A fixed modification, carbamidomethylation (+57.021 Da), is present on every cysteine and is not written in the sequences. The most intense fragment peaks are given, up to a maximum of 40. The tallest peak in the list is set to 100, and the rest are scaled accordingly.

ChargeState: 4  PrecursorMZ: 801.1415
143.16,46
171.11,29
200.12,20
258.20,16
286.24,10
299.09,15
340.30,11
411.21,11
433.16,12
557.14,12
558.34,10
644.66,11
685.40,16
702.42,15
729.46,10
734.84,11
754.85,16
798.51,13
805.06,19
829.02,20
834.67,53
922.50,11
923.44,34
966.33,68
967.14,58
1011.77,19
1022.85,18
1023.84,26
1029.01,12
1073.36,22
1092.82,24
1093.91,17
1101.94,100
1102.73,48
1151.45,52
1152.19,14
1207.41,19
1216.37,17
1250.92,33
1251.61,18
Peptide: VASSEEVAQVGTISAN(+0.98)GDKEIGEMIAHAMQK
Confidence in the match: 85%
Other candidates: none of these, 15%
Elemental formula: C133H221N37O50S2
Calculated mass: 3200.5329 Da
Precursor mass error: +1.2 ppm
Matched intensity: 50%
Bonds covered: 12 of 30
Measured neutral mass: 3200.537 Da
Interpreted peaks:
- y(21)++, 1101.94
- y(18)++, 966.33
- y(22)++, 1151.45
- a(2), 143.16
- b(19)++, 923.44
- y(24)++, 1250.92
- b(2), 171.11
- y(20)++, 1073.36
- y(19)++, 1022.85
- b(3), 258.20
- y(6), 685.40
- b(7), 702.42
- y(7), 798.51
- y(17)++, 922.50
- y(21)+++, 734.84
- y(18)+++, 644.66

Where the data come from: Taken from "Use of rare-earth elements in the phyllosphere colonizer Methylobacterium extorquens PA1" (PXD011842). Source species: Methylorubrum extorquens PA1. Sample conditions: strain: PA1; material: bacterial cells. Proteins were digested with trypsin. Recorded with HCD fragmentation (instrument: Orbitrap Fusion). The fragment scans are low resolution (about ±0.5 m/z).